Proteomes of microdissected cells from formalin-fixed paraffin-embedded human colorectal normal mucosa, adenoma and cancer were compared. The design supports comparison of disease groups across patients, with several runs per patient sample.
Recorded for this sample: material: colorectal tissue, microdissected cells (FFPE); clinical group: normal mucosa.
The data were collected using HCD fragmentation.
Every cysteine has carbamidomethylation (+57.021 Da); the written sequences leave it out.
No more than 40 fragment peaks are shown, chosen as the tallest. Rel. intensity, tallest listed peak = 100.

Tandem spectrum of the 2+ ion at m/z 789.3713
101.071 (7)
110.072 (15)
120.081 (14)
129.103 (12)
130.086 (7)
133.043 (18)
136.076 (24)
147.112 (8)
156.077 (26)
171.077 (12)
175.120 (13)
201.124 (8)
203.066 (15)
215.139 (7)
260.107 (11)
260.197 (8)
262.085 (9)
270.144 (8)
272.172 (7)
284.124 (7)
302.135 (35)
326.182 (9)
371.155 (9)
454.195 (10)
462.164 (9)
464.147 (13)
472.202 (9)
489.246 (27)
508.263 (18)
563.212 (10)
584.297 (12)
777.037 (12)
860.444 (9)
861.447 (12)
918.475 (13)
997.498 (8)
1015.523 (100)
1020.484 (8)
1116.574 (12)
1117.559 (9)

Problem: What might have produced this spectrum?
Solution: SDVCTPGGTTIYGLH
Posterior probability: 99%

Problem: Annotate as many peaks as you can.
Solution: 110.072 [immonium H] | 133.043 [immonium C(cam)] | 136.076 [immonium Y] | 156.077 [y1] | 203.066 [b2] | 215.139 [TI internal] | 260.107 [VC internal] | 262.085 [CT internal] | 284.124 [b3-H2O] | 302.135 [b3] | 326.182 [y3] | 462.164 [b4] | 489.246 [y4] | 508.263 [y10(2+)] | 563.212 [b5] | 861.447 [y8] | 918.475 [y9] | 997.498 [y10-H2O] | 1015.523 [y10] | 1116.574 [y11]

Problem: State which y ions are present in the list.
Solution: y1, y3, y4, y8, y9, y10 and y11.

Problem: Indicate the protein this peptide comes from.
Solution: Pyrroline-5-carboxylate reductase 3 (PYCR3, Q53H96), residues 232 to 246.

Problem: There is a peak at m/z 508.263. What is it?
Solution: The ion y10(2+) gives the peak at m/z 508.263; it corresponds to the last 10 residues (PGGTTIYGLH), charge 2+.